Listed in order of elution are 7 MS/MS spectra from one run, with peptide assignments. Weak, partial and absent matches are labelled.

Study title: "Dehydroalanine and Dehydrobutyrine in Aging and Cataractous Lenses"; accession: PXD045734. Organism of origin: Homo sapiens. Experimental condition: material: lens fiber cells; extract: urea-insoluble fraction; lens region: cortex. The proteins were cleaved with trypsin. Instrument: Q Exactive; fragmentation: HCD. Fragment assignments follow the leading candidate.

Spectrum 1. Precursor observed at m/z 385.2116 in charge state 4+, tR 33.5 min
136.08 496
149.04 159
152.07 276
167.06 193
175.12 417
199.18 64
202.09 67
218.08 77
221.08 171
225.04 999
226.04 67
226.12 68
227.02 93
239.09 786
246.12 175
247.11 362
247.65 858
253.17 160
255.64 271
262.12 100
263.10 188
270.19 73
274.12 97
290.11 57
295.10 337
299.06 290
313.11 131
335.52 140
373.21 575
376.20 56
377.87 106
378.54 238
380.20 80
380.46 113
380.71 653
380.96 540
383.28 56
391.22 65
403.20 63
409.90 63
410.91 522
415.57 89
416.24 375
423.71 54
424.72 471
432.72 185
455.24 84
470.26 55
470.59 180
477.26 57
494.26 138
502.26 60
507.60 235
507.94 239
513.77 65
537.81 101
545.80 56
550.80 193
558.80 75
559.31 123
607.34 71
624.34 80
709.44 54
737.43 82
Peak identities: none
Hits: unassigned
Measured neutral mass: 1536.817 Da

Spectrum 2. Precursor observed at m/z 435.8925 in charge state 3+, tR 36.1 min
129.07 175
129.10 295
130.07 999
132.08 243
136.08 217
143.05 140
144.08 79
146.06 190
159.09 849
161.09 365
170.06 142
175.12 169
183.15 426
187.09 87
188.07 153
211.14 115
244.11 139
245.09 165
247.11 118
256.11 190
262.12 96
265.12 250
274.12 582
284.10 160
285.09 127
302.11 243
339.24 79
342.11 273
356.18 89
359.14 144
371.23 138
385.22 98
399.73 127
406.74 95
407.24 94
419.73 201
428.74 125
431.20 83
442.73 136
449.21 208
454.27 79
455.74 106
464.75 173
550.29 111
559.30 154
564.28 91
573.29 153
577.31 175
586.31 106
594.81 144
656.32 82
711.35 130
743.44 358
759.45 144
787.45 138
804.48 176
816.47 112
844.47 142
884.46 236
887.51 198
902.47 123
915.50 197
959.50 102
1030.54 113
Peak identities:
mz,ion
161.09,y2
449.21,b3
577.31,b4
787.45,b6
902.47,b7
573.29,b9++
711.35,y7-H2O
431.20,b3-H2O
559.30,b4-H2O
385.22,b6-H2O++
884.46,b7-H2O
442.73,b7-H2O++
564.28,b9-H2O++
265.12,a2
759.45,a6
339.24,int KPI
359.14,int DWG
454.27,int KPID
136.08,Imm-Y
159.09,Imm-W
Hits:
  EYRKPIDWGAA, 99%
Error: +3.3 ppm
Measured neutral mass: 1304.656 Da
Order not fixed by the main ion series: E1-R3, P5-I6, W8-G9

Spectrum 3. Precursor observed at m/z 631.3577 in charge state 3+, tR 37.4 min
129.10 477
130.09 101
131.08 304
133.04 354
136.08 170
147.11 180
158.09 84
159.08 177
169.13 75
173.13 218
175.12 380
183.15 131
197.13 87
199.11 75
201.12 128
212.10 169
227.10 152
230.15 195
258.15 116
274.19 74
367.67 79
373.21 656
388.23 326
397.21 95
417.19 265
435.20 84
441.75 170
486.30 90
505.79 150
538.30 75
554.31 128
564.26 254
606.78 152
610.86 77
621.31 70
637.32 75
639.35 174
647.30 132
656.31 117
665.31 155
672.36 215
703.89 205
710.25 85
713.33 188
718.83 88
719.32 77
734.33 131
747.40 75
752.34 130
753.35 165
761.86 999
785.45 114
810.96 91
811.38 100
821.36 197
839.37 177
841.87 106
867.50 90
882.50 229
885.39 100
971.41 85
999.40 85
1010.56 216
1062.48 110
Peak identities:
mz,ion
147.11,y1
373.21,y3
486.30,y4
672.36,y6
785.45,y7
882.50,y8
441.75,y8++
810.96,y14++
867.50,y15++
159.08,b2
1010.56,b9
505.79,b9++
554.31,b10++
610.86,b11++
703.89,b13++
129.10,y1-H2O
130.09,y1-NH3
258.15,y2-H2O
131.08,a2
397.21,int Q(deam)PLG
Hits:
  SALKRPVEQ(deam)PLGEIPEK, 90%
Error: +5.2 ppm
Measured neutral mass: 1891.051 Da
Order not fixed by the main ion series: S1-A2, K4-Q9, G12-E13, P15-E16

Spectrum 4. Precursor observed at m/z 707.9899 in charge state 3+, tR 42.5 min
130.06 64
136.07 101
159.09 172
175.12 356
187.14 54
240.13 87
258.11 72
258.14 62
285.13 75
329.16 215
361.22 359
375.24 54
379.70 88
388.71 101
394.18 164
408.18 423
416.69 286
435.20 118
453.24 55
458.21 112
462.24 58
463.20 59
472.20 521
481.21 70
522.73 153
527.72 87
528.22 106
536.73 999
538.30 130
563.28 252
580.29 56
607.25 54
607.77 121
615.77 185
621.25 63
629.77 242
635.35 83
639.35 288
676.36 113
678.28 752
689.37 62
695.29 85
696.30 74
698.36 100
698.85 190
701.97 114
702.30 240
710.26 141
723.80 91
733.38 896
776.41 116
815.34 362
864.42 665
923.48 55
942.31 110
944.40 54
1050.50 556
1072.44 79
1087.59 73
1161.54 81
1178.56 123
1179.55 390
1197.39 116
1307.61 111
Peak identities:
mz,ion
175.12,y1
361.22,y3
563.28,y5
676.36,y6
733.38,y7
864.42,y8
1050.50,y9
1179.55,y10
1307.61,y11
329.16,b3
678.28,b6
815.34,b7
408.18,b7++
472.20,b8++
1072.44,b9
536.73,b9++
629.77,b10++
695.29,b11++
723.80,b12++
1161.54,y10-H2O
463.20,b8-H2O++
527.72,b9-H2O++
528.22,b9-NH3++
621.25,b10-NH3++
702.30,precursor-NH3+++
240.13,int GLS-H2O
258.11,int QQ(deam)
258.14,int GLS
136.07,Imm-Y
159.09,Imm-W
Hits:
  RGDYADHQQ(deam)WMGLSDSVR, 80%
  RGDYADHQ(deam)QWMGLSDSVR, 15%
These differ only in where the modification sits.
Measured neutral mass: 2120.948 Da

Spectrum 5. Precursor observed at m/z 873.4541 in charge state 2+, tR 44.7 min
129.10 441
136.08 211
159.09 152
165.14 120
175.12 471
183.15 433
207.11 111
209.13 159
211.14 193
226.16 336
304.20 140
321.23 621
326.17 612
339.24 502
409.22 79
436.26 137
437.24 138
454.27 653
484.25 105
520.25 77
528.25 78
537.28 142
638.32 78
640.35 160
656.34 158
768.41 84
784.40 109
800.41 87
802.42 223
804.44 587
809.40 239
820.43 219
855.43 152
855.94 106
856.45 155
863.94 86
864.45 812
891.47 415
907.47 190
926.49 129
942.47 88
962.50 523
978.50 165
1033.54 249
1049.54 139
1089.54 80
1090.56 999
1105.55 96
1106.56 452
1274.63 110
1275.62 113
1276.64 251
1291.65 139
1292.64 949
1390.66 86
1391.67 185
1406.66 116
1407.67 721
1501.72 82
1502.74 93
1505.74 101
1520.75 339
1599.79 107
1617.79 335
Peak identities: none
Hits: none found
Measured neutral mass: 1744.894 Da

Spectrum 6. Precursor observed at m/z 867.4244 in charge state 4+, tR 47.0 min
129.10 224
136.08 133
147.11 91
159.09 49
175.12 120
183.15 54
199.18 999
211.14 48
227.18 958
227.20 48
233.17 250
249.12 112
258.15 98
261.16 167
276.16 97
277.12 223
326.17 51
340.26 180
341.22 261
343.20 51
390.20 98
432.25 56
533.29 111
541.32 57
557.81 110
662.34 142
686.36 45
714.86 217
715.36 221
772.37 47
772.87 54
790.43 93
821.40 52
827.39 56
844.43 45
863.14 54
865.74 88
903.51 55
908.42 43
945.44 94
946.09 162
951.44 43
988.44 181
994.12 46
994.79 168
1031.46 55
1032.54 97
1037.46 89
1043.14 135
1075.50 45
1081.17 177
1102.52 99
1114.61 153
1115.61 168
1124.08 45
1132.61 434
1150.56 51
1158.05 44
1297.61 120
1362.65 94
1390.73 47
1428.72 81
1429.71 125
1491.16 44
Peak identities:
mz,ion
147.11,y1
276.16,y2
432.25,y4
533.29,y5
662.34,y6
790.43,y7
903.51,y8
1114.61,y10
557.81,y10++
686.36,y12++
1428.72,y13
714.86,y13++
772.37,y14++
1102.52,y20++
1297.61,y23++
908.42,y24+++
994.12,y26+++
1043.14,y27+++
227.18,b2
340.26,b3
772.87,b13++
129.10,y1-H2O
258.15,y2-H2O
1158.05,y21-NH3++
199.18,a2
233.17,int IF-CO
249.12,int FE-CO
261.16,int IF
277.12,int FE
390.20,int IFE
715.36,y13++ M+1
1115.61,y10 M+1
1429.71,y13 M+1
Hits:
  IIIFEQEN(deam)FQGHSHELN(deam)GPC(cam)PNLKETGVEK, 45%
  IIIFEQENFQ(deam)GHSHELN(deam)GPC(cam)PNLKETGVEK, 25%
  IIIFEQENFQGHSHELN(deam)GPC(cam)PNLKETGVEK isolated at M+1, 20%
  IIIFEQ(deam)ENFQGHSHELN(deam)GPC(cam)PNLKETGVEK, 10%
Measured neutral mass: 3465.668 Da

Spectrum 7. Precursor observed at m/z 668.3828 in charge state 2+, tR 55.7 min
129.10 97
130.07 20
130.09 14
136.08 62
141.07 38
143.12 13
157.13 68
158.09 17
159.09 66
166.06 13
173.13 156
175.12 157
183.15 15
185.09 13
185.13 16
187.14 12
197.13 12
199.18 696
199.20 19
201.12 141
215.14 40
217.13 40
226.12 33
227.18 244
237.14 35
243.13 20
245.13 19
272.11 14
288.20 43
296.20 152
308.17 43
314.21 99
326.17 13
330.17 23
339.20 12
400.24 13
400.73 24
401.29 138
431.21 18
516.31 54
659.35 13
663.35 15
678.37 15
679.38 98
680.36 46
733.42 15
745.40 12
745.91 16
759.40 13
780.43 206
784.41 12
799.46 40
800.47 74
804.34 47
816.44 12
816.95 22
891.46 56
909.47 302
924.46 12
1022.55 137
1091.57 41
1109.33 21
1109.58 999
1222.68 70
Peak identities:
mz,ion
175.12,y1
288.20,y2
401.29,y3
516.31,y4
679.38,y5
780.43,y6
909.47,y7
1022.55,y8
1109.58,y9
1222.68,y10
227.18,b2
314.21,b3
158.09,y1-NH3
891.46,y7-H2O
1091.57,y9-H2O
296.20,b3-H2O
199.18,a2
173.13,int IS-CO
201.12,int IS
215.14,int LE-CO
243.13,int LE
330.17,int SLE
431.21,int SLET
136.08,Imm-Y
Hits:
  IISLETYN(deam)LLR, 99%
Error: +4.8 ppm
Measured neutral mass: 1334.751 Da
Order not fixed by the main ion series: none